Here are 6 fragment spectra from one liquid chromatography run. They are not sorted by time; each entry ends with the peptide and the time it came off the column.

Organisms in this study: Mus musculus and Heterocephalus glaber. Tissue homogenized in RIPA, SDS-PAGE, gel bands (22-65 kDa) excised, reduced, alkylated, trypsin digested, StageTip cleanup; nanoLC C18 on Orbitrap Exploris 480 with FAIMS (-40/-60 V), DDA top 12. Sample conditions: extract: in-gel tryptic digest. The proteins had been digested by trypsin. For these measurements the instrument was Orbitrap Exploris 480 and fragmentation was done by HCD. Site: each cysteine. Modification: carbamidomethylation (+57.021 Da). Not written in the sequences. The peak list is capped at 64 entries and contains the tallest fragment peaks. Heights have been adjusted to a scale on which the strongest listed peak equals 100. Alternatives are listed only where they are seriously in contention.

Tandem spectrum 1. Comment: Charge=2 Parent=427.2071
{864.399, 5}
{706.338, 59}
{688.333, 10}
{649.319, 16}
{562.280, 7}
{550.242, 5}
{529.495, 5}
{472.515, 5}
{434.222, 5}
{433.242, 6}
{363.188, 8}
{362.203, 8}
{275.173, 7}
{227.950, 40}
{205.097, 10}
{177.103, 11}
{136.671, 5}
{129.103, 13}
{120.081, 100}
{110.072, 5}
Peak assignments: 275.173 is y2+; 362.203 is y3+; 433.242 is y4+; 562.280 is y5+; 649.319 is y6+; 706.338 is y7+; 205.097 is b2+; 129.103 is y1-H2O+; 688.333 is y7-H2O+; 177.103 is a2+; 120.081 is Imm-F
Proposed peptide: FGSQ[+0.9840]ASQK
Posterior probability: 0.90
Other candidates: FGSQASQ[+0.9840]K, 0.05
RT: 9.7 min

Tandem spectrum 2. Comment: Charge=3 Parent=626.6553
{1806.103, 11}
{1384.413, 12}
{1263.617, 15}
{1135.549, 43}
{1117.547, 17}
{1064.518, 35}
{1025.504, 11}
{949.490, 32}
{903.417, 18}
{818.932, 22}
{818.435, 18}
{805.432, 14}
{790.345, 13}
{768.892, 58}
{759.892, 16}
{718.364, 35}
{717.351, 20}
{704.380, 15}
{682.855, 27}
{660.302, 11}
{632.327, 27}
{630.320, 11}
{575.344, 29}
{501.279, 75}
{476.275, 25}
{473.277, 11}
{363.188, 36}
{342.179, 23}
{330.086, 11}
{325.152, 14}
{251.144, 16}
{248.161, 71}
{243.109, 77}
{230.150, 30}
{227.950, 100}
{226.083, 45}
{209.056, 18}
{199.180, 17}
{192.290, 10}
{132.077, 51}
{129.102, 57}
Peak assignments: 248.161 is y2+; 363.188 is y3+; 476.275 is y4+; 575.344 is y5+; 704.380 is y6+; 805.432 is y7+; 949.490 is y9+; 1064.518 is y10+; 1135.549 is y11+; 632.327 is y12++; 682.855 is y13++; 718.364 is y14++; 768.892 is y15++; 818.435 is y16++; 243.109 is b2+; 342.179 is b3+; 129.102 is y1-H2O+; 230.150 is y2-H2O+; 1117.547 is y11-H2O+; 759.892 is y15-H2O++; 226.083 is b2-NH3+; 325.152 is b3-NH3+; 818.932 is y16++ iso1
Proposed peptide: NQVTATKADGSTQ[+0.9840]VIDTK
Posterior probability: 0.99
RT: 22.7 min

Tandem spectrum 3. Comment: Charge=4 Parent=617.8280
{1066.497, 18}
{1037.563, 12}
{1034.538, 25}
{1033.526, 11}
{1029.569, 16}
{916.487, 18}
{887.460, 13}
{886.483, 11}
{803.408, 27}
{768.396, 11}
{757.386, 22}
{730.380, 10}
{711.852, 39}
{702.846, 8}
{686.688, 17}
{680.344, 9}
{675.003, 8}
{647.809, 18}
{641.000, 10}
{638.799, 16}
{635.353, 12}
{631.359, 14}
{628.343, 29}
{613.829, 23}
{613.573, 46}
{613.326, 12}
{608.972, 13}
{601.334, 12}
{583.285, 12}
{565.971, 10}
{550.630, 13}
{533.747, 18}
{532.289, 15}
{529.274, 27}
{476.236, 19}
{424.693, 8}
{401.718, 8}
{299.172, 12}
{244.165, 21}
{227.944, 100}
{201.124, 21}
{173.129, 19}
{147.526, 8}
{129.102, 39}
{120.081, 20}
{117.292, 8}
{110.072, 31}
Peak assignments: 244.165 is y2+; 529.274 is y5+; 628.343 is y6+; 757.386 is y7+; 476.236 is y9++; 1066.497 is y10+; 533.747 is y10++; 583.285 is y11++; 647.809 is y12++; 711.852 is y13++; 768.396 is y14++; 299.172 is b3+; 129.102 is y1-H2O+; 638.799 is y12-H2O++; 702.846 is y13-H2O++; 532.289 is b5-NH3+; 631.359 is b6-NH3+; 803.408 is b8-NH3+; 401.718 is b8-H2O++; 916.487 is b9-NH3+; 1029.569 is b10-NH3+; 613.326 is precursor-H2O++++; 613.573 is precursor-NH3++++; 110.072 is Imm-H; 613.829 is precursor-NH3++++ iso1
Proposed peptide: QGLLHVGDIIKEVN[+0.9840]GHEVGNNPK
Posterior probability: 0.98
RT: 41.0 min

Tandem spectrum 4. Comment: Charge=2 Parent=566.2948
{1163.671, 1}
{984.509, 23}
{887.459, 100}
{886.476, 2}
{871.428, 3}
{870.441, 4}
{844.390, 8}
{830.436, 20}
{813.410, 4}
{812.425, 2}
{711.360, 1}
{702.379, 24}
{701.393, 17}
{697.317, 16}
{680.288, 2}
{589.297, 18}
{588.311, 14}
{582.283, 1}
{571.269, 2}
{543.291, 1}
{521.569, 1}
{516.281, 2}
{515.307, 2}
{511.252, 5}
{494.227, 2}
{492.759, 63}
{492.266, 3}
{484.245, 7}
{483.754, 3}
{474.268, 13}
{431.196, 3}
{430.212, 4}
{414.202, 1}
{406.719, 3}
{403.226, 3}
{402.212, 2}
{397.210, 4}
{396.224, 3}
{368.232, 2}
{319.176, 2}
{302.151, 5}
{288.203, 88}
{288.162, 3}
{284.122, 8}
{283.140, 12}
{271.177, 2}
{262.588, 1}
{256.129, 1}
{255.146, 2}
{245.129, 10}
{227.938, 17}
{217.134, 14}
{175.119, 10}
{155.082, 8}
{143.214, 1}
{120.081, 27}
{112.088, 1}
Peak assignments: 175.119 is y1+; 288.203 is y2+; 403.226 is y3+; 474.268 is y4+; 589.297 is y5+; 702.379 is y6+; 830.436 is y7+; 887.459 is y8+; 984.509 is y9+; 492.759 is y9++; 245.129 is b2+; 302.151 is b3+; 430.212 is b4+; 543.291 is b5+; 844.390 is b8+; 271.177 is y2-NH3+; 812.425 is y7-H2O+; 813.410 is y7-NH3+; 406.719 is y7-H2O++; 483.754 is y9-H2O++; 484.245 is y9-NH3++; 217.134 is a2+; 402.212 is a4+; 155.082 is internal PG; 283.140 is internal PGQ; 396.224 is internal PGQL; 414.202 is internal GQLN[+0.9840]; 511.252 is internal PGQLN[+0.9840]; 112.088 is Imm-R-NH3; 120.081 is Imm-F
Proposed peptide: FPGQLN[+0.9840]ADLR
Posterior probability: 0.98
RT: 38.9 min

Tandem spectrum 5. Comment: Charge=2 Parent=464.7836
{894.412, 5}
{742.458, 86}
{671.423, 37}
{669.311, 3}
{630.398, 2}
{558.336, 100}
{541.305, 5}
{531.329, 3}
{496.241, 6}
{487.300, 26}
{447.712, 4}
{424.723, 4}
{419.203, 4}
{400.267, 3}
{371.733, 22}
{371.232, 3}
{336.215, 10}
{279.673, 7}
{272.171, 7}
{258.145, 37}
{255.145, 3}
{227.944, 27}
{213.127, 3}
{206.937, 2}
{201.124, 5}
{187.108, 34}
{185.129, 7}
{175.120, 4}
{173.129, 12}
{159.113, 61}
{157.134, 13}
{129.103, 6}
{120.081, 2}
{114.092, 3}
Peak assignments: 175.120 is y1+; 272.171 is y2+; 400.267 is y3+; 487.300 is y4+; 558.336 is y5+; 279.673 is y5++; 671.423 is y6+; 336.215 is y6++; 742.458 is y7+; 371.733 is y7++; 187.108 is b2+; 258.145 is b3+; 371.232 is b4+; 255.145 is y2-NH3+; 541.305 is y5-NH3+; 159.113 is a2+; 157.134 is internal AI-CO; 185.129 is internal AI
Proposed peptide: SVAIASKPR
Posterior probability: 0.99
RT: 16.7 min

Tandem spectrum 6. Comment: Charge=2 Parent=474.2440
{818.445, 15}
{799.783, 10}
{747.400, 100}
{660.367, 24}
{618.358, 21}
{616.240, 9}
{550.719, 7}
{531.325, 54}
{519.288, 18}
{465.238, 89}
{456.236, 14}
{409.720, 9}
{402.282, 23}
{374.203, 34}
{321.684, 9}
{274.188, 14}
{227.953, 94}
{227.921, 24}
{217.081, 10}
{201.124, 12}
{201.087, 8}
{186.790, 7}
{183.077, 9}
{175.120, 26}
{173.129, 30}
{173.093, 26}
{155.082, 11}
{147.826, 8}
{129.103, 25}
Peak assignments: 175.120 is y1+; 274.188 is y2+; 402.282 is y3+; 531.325 is y4+; 660.367 is y5+; 747.400 is y6+; 374.203 is y6++; 409.720 is y7++; 201.087 is b2+; 321.684 is y5-H2O++; 183.077 is b2-H2O+; 173.093 is a2+; 465.238 is precursor-H2O++; 217.081 is internal SE
Proposed peptide: EASEEKVR
Posterior probability: 0.99
RT: 12.9 min